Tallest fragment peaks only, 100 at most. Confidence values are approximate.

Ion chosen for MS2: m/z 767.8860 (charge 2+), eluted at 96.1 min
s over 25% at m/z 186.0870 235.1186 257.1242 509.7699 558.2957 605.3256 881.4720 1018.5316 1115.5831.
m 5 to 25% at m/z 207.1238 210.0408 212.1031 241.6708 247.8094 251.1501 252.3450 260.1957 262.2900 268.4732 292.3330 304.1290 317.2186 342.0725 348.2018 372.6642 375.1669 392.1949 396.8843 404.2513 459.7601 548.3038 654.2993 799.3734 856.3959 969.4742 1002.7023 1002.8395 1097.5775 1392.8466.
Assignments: {"y2": 260.1957, "y3": 317.2186, "y4": 404.2513, "y6": 548.3038, "y7": 605.3256, "y9": 881.4720, "y10": 1018.5316, "y10(2+)": 509.7699, "y11": 1115.5831, "y11(2+)": 558.2957, "b2": 186.0870, "b3": 257.1242, "b6": 654.2993, "y11-H2O": 1097.5775, "internal PH-CO": 207.1238, "internal PH": 235.1186, "internal HL": 251.1501, "internal PHL": 348.2018}
Candidates:
#1 ANAYPHLYGGSSGLK 99%
Monoisotopic mass: 1533.7576 Da
Intensity explained: 80%
Source protein: Chlorosome protein E (csmE, Q46386)
Residues: 46-60
Protein's organism: Chlorobaculum tepidum
Measured neutral mass: 1533.757 Da
Specificity: one end was not made by the enzyme

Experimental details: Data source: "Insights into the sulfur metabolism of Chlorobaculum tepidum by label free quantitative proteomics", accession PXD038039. Sample source (organism): Chlorobaculum tepidum TLS. Proteolytic enzyme: trypsin. Method used for fragmentation: HCD.